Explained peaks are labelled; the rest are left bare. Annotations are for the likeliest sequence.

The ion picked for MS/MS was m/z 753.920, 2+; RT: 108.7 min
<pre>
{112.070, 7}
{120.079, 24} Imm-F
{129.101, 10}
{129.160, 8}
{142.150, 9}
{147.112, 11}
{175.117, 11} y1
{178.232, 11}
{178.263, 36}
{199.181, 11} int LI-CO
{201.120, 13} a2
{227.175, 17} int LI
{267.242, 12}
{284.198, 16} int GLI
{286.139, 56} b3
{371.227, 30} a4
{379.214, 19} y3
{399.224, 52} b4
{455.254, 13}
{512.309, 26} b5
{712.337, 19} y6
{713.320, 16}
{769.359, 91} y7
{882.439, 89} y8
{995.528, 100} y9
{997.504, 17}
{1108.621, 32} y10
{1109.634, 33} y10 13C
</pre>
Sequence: LDGLIILGGFEGFR (secure)
PTMs: none | Formula: C71H111N17O19 | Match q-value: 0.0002 | Measured neutral mass: 1505.825 Da | Order taken from the database: L1-G3, G9-E11, G12-F13

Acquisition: Experimental condition: organism: Saccharomyces cerevisiae. Digestion was done with trypsin. Which fragmentation method? HCD.